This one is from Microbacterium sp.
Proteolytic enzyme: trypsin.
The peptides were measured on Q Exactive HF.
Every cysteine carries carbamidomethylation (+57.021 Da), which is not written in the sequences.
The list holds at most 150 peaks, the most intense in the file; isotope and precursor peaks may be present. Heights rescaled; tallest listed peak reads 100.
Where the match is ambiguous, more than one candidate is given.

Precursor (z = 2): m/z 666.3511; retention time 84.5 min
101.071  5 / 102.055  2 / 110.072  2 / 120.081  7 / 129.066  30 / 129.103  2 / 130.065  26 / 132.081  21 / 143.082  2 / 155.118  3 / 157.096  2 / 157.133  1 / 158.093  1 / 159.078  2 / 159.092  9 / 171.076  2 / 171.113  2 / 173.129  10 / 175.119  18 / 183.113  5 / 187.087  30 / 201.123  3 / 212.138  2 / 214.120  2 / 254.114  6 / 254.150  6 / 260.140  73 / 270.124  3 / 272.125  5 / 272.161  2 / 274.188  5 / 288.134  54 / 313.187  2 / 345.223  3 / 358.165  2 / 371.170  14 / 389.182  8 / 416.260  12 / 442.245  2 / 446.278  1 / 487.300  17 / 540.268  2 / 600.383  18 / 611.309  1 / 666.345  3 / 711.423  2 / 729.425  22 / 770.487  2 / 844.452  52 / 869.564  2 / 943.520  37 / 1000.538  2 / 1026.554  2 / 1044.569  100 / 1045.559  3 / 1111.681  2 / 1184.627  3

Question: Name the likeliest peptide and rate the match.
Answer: TWTVDELAAAVR (confidence 99%)

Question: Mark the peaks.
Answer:
102.055: immonium E
143.082: AA internal
158.093: y1-NH3
159.092: immonium W
171.113: AV internal
173.129: TV-CO internal
175.119: y1
183.113: TV-H2O internal
201.123: TV internal
214.120: AAA internal
260.140: a2
270.124: b2-H2O
274.188: y2
288.134: b2
313.187: AAAV internal
345.223: y3
371.170: b3-H2O
389.182: b3
416.260: y4
487.300: y5
600.383: y6
729.425: y7
844.452: y8
943.520: y9
1026.554: y10-H2O
1044.569: y10

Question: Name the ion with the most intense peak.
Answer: The annotation at m/z 1044.569 is y10, which stands for the last 10 residues (TVDELAAAVR), charge 1+.

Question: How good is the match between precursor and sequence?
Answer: The expected m/z is 666.3513, making the error -0.4 ppm.